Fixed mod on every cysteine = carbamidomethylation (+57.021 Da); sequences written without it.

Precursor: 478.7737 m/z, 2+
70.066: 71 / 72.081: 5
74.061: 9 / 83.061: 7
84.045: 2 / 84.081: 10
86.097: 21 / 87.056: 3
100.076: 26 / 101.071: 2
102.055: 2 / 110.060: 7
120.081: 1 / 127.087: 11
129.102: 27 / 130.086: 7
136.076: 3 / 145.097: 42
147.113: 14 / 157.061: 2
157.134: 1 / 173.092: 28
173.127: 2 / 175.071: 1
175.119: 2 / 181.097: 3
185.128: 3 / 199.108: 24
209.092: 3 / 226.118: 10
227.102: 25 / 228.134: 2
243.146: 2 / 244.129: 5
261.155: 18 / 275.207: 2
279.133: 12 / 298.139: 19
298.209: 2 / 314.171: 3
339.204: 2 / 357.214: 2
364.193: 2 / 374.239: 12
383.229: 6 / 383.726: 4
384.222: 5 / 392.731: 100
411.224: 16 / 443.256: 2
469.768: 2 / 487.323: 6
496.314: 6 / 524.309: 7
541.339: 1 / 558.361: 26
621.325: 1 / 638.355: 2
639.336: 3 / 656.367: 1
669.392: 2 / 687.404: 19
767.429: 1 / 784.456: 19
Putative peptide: ATPEALLNK
Confidence: 0.99
Also possible: none found
Modified residues: none
Formula: C42H73N11O14
Monoisotopic mass: 955.5338 Da
Precursor error: -1.0 ppm
Explained intensity: 83%
Bond coverage: 8 of 8
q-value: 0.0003
Protein match: OmpA-related protein (PBR_2166, D8DWT8)
Residues: 703-711
Order not fixed by the main ion series: none
Marked peaks:
Imm-P	70.066
Imm-T	74.061
Imm-E-H2O	84.045
Imm-K-NH3	84.081
Imm-L/I	86.097
Imm-N	87.056
Imm-E	102.055
y1-H2O	129.102
y1-NH3	130.086
a2	145.097
y1	147.113
internal-AL-CO	157.134
b2	173.092
internal-TP-H2O	181.097
internal-AL	185.128
internal-TP	199.108
internal-PE-H2O	209.092
internal-PE	227.102
internal-LN	228.134
y2-H2O	243.146
y2-NH3	244.129
y2	261.155
internal-PEA	298.139
internal-EAL	314.171
y3-NH3	357.214
y3	374.239
y7-H2O++	383.726
y7-NH3++	384.222
y7++	392.731
internal-PEAL	411.224
y8++	443.256
precursor-H2O++	469.768
y4	487.323
internal-PEALL	524.309
y5-NH3	541.339
y5	558.361
internal-PEALLN	638.355
y6-H2O	669.392
y6	687.404
y7-NH3	767.429
y7	784.456

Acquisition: Organism(s): Segatella baroniae B14. The sample: strain: B14; material: cells; medium: M2-B. The peptides result from digestion with trypsin. The instrument was Q Exactive HF, and the fragmentation method was HCD.